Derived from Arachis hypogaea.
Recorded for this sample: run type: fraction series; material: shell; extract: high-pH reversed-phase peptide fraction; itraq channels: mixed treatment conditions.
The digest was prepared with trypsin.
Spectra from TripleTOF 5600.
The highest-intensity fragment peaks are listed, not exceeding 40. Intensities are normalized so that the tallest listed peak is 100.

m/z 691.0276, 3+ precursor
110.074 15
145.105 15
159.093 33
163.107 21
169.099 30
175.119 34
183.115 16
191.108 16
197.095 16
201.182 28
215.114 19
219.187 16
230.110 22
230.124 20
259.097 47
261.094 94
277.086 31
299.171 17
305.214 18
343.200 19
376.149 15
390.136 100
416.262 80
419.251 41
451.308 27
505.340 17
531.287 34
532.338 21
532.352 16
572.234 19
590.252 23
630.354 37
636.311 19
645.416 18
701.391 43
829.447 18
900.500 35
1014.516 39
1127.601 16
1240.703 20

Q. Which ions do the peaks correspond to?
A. 175.119 [y1+ +R], 416.262 [y4+ +GAL], 531.287 [y5+ +D], 630.354 [y6+ +V], 701.391 [y7+ +A], 829.447 [y8+ +Q], 900.500 [y9+ +A], 1014.516 [y10+ +N], 1127.601 [y11+ +L], 1240.703 [y12+ +L], 261.094 [b2+ +[Acetyl]-AM[Oxidation]], 390.136 [b3+ +E], 590.252 [b5+ +VT], 572.234 [b5-H2O+], 277.086 [internal-M[Oxidation]E], 299.171 [internal-LNA], 343.200 [internal-TQI]

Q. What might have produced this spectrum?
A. [Acetyl]-AM[Oxidation]EVTQILLNAQAVDGALR
How sure: 0.99
Alternatives: nothing close

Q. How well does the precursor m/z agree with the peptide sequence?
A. The m/z should be 691.0333 in theory, so the error is -8.2 ppm.

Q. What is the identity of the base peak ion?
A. At m/z 390.136: b3+, corresponding to the first 3 residues (AME), charge 1+.

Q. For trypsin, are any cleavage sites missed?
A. It has none.

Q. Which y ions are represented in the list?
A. y1, y4, y5, y6, y7, y8, y9, y10, y11 and y12.